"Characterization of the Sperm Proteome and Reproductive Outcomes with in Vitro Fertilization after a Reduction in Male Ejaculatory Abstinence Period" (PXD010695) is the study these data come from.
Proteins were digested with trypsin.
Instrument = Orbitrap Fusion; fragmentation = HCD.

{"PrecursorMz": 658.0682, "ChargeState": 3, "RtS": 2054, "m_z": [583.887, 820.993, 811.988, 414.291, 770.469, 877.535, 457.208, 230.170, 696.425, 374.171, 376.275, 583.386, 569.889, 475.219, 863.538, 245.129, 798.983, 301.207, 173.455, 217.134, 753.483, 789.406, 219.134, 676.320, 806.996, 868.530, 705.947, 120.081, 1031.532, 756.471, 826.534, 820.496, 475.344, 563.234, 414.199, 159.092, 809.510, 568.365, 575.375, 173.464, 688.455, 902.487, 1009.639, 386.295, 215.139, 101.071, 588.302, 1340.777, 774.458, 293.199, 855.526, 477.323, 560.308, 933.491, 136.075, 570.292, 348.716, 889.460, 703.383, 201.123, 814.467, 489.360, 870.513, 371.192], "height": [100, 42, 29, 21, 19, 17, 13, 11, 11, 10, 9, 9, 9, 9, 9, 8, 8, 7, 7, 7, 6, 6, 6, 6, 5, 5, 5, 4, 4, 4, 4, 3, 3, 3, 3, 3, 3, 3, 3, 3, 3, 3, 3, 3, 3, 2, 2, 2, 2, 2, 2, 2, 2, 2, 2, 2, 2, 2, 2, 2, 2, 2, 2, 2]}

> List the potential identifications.
(tmt)-ALPGQLK(tmt)PFETLLS
Conf.: secure
Runners-up: nothing close

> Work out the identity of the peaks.
219.134 y2 +LS, 301.207 b1 +(tmt)-A, 414.291 b2 +L, 568.365 b4 +PG, 696.425 b5 +Q, 809.510 b6 +L, 583.887 b7²⁺ +K(tmt), 705.947 b9²⁺ +PF, 770.469 b10²⁺ +E, 820.993 b11²⁺ +T, 877.535 b12²⁺ +L, 201.123 y2-H2O, 575.375 b7-NH3²⁺, 811.988 b11-H2O²⁺, 868.530 b12-H2O²⁺, 386.295 a2, 215.139 int. TL, 217.134 int. PF-CO, 245.129 int. PF, 374.171 int. PFE, 475.219 int. PFET, 588.302 int. PFETL, 753.483 int. PGQLK(tmt), 101.071 Imm-Q, 120.081 Imm-F, 230.170 intact tag

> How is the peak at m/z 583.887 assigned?
At m/z 583.887 the ion is b7²⁺, which denotes the first 7 residues (ALPGQLK), charge 2+.

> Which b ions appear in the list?
b1, b2, b4, b5, b6, b7, b9, b10, b11 and b12.

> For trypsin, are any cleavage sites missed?
No missed sites.